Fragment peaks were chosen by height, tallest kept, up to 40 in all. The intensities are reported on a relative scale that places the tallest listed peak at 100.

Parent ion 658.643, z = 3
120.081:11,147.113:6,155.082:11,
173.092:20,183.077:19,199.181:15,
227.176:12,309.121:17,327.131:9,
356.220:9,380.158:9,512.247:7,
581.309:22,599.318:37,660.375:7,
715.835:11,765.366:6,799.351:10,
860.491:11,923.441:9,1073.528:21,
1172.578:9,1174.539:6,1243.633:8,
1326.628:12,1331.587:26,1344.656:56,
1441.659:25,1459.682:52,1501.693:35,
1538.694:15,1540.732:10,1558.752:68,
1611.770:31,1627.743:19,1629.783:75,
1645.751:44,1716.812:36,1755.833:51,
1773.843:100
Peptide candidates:
* EAGSAVDAVFESIQNSLAK plus a calcium ion in place of two protons (+37.947 Da), site not determined: 0.90
Organism: Staphylococcus aureus
Neutral mass: 1972.907 Da
Peak annotations:
120.081:11 <F immonium>,147.113:6 <y1>,155.082:11 <none>,
173.092:20 <a2>,183.077:19 <b2-H2O>,199.181:15 <none>,
227.176:12 <none>,309.121:17 <none>,327.131:9 <b4-H2O>,
356.220:9 <none>,380.158:9 <none>,512.247:7 <none>,
581.309:22 <none>,599.318:37 <none>,660.375:7 <y6>,
715.835:11 <none>,765.366:6 <none>,799.351:10 <none>,
860.491:11 <y8>,923.441:9 <none>,1073.528:21 <none>,
1172.578:9 <none>,1174.539:6 <y10>,1243.633:8 <none>,
1326.628:12 <y12-H2O>,1331.587:26 <none>,1344.656:56 <y12>,
1441.659:25 <y13-H2O>,1459.682:52 <y13>,1501.693:35 <none>,
1538.694:15 <none>,1540.732:10 <y14-H2O>,1558.752:68 <y14>,
1611.770:31 <y15-H2O>,1627.743:19 <none>,1629.783:75 <y15>,
1645.751:44 <none>,1716.812:36 <y16>,1755.833:51 <y17-H2O>,
1773.843:100 <y17>

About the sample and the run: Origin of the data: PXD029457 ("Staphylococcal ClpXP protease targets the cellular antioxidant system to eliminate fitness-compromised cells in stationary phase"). The sample was taken from Staphylococcus aureus. The peptides come from proteins digested with trypsin. What were the spectra measured on? Orbitrap Fusion Lumos.